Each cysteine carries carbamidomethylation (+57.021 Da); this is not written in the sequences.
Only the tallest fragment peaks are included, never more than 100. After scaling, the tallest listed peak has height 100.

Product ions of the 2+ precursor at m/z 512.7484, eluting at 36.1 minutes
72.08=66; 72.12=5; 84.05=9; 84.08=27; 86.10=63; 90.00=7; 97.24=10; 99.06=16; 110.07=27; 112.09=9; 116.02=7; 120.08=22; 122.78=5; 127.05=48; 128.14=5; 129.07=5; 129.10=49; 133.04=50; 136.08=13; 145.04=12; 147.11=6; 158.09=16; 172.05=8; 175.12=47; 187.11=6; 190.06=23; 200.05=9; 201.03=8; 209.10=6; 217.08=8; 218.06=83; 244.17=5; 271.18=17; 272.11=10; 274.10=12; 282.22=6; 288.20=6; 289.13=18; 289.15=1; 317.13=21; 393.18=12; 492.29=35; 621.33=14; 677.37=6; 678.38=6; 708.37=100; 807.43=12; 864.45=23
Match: CGVSEGFLR
P(correct): 0.99
Modified residues: only the fixed ones; Elemental formula: C43H69N13O14S; Monoisotopic mass: 1023.4808 Da; Mass error: +1.4 ppm; Intensity explained: 68%; Protein: Peptidoglycan recognition protein 1 (Pglyrp1, Q9JLN4); Protein positions: 142-150; Measured neutral mass: 1023.482 Da; Order not shown by the fragments: G6-F7
Fragment assignments: 72.08: immonium V; 84.05: immonium E-H2O; 86.10: immonium L/I; 112.09: immonium R-NH3; 120.08: immonium F; 133.04: a1; 158.09: y1-NH3; 175.12: y1; 187.11: internal VS; 190.06: a2; 200.05: b2-H2O; 217.08: internal SE; 218.06: b2; 271.18: y2-NH3; 274.10: internal SEG; 288.20: y2; 289.13: a3; 317.13: b3; 492.29: y4; 621.33: y5; 708.37: y6; 807.43: y7; 864.45: y8

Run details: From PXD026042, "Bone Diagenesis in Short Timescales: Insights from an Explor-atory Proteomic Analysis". The material is from Rattus rattus. Exploratory bottom-up proteomics of rat limb bones to see how post-mortem conditions affect bone protein decay over short forensic timescales. Whole carcasses and excised fleshed limbs were exposed on a plastic surface, and defleshed bones were buried in soil. Samples were retrieved at intervals over 28 weeks, with 0-week controls. Conditions of this sample: material: limb bone; extract: acid-insoluble guanidine hydrochloride extract. Enzyme: trypsin. Which instrument? Q Exactive HF.